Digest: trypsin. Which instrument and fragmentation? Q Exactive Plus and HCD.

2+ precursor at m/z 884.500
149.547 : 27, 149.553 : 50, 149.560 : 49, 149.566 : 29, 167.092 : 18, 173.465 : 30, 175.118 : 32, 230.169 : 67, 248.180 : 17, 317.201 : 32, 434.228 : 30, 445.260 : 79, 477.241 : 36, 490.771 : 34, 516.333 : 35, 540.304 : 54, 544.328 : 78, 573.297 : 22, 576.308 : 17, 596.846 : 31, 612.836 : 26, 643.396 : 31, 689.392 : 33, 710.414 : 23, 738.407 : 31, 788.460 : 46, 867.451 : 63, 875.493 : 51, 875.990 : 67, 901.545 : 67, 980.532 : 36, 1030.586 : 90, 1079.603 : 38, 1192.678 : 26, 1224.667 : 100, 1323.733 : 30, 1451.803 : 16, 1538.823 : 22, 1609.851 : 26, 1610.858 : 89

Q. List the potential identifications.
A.
- [+229.1629]-SQVH[+57.0215]EIVLVGGSTR (90%)

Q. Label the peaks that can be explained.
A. {"y1": 175.118, "intact tag": 230.169, "b1": 317.201, "b2": 445.260, "y5": 477.241, "a3": 516.333, "b7(2+)": 540.304, "b3": 544.328, "y6": 576.308, "b8(2+)": 596.846, "y11(2+)": 612.836, "y7": 689.392, "a4": 710.414, "b4": 738.407, "y8": 788.460, "b5": 867.451, "precursor-H2O(2+)": 875.493, "precursor-NH3(2+)": 875.990, "y9": 901.545, "b6": 980.532, "y10": 1030.586, "b7": 1079.603, "b8": 1192.678, "y11": 1224.667, "y12": 1323.733, "y13": 1451.803}

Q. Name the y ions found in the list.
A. y1, y5, y6, y7, y8, y9, y10, y11, y12 and y13.